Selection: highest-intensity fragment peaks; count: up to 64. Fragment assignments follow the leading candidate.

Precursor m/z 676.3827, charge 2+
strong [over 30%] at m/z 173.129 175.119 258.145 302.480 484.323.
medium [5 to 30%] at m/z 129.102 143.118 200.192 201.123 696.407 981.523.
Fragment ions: 173.129 = a2 | 175.119 = y1 | 201.123 = b2 | 258.145 = b3 | 484.323 = y4 | 696.407 = y6
Top hit: SLGLGDLPDVPLR
Probability: 99%
Runners-up: none
Mods: none
Molecular formula: C60H102N16O19
Calculated monoisotopic mass: 1350.7507 Da
Mass error: +0.1 ppm
Intensity explained: 73%
Measured neutral mass: 1350.751 Da
Residues whose order the peaks leave open: S1-L2, L4-L7, P8-D9, V10-L12

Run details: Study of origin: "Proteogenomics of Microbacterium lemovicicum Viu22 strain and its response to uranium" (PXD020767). The sample originates from Microbacterium sp. LEw-1055. Experimental condition: strain: Viu22. Protease for the digest: trypsin. The experiment used Q Exactive HF as its mass spectrometer.